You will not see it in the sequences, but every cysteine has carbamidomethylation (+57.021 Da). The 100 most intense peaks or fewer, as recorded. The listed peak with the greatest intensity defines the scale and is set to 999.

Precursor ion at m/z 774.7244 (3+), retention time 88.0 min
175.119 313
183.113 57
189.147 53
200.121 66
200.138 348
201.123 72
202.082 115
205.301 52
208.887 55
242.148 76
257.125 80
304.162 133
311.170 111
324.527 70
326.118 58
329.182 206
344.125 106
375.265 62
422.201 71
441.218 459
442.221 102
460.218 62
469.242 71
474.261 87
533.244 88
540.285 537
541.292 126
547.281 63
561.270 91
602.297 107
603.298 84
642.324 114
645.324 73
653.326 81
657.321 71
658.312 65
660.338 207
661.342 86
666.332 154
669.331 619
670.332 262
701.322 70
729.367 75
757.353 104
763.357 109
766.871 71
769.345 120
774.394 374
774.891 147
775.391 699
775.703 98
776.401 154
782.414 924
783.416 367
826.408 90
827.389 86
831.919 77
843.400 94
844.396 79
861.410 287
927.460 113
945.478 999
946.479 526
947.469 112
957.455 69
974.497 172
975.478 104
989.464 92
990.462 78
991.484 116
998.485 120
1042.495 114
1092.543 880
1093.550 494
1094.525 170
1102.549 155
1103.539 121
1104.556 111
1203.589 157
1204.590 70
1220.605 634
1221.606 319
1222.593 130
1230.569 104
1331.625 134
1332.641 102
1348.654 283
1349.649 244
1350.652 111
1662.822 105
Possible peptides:
  AKEMTVSNIQQFYLEVHER | very strong, 99%
Modifications: none; Molecular formula: C102H160N28O32S; Calculated monoisotopic mass: 2321.1474 Da; Error: +1.7 ppm; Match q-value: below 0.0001; Organism: Bacillus atrophaeus; Measured neutral mass: 2321.151 Da
Ions assigned: y(1) +R (175.119), y(2) +E (304.162), y(3) +H (441.218), y(4) +V (540.285), y(5) +E (669.331), y(6) +L (782.414), y(7) +Y (945.478), y(8) +F (1092.543), y(9) +Q (1220.605), y(10) +Q (1348.654), y(13) +SNI (1662.822), y(13)++ (831.919), b(2) +AK (200.138), b(3) +E (329.182), b(4) +M (460.218), b(5) +T (561.270), b(6) +V (660.338), b(8) +SN (861.410), b(9) +I (974.497), b(10) +Q (1102.549), y(7)-H2O (927.460), y(9)-NH3 (1203.589), y(9)-NH3++ (602.297), y(10)-NH3 (1331.625), b(2)-NH3 (183.113), b(3)-H2O (311.170), b(6)-H2O (642.324), b(7)-H2O (729.367), b(8)-H2O (843.400), b(8)-H2O++ (422.201), internal TV (201.123), internal SN (202.082), internal IQ (242.148), internal QQ (257.125), y(3) M+1 (442.221), y(4) M+1 (541.292), b(6) M+1 (661.342), y(5) M+1 (670.332), y(6) M+1 (783.416), b(8)-H2O M+1 (844.396), y(7) M+1 (946.479), y(8) M+1 (1093.550), y(9)-NH3 M+1 (1204.590), y(9) M+1 (1221.606), y(10) M+1 (1349.649), y(10) M+2 (1350.652)

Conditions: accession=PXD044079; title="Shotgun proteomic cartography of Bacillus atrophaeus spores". Sample: Bacillus atrophaeus ATCC 9372. Protease used: trypsin. Instrument of acquisition: Q Exactive HF.